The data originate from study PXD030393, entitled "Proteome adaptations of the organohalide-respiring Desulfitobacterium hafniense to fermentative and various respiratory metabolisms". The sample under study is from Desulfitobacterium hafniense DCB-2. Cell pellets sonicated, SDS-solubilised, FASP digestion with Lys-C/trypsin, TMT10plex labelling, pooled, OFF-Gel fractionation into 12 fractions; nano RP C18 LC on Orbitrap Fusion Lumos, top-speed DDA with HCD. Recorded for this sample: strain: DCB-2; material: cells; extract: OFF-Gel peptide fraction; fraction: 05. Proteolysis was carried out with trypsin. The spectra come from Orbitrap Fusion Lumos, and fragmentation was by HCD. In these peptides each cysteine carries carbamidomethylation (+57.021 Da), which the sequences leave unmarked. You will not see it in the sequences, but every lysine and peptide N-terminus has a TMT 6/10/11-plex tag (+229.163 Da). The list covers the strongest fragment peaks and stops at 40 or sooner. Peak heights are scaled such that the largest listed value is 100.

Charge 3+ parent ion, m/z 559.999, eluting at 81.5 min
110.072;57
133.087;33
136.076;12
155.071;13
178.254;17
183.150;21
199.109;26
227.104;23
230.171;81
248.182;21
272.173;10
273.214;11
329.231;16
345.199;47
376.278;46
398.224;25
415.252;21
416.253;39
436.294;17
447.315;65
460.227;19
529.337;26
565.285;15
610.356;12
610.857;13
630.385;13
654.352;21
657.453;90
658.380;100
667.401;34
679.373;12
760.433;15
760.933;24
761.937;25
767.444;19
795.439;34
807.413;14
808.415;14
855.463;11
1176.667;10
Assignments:
110.072 → imm. H
199.109 → PE-CO internal
227.104 → PE internal
230.171 → cleaved tag
329.231 → y4^2
376.278 → y1
398.224 → b4^2
416.253 → b1
447.315 → y2
529.337 → b2
630.385 → a3
657.453 → y4
658.380 → b3
767.444 → a4
795.439 → b4
Likeliest peptide: WIEHPEPLAK
Match confidence: 99%
Alternative assignments: none in contention
Formula: C74[13C]8H126N16[15N]2O19; Calculated monoisotopic mass: 1676.9656 Da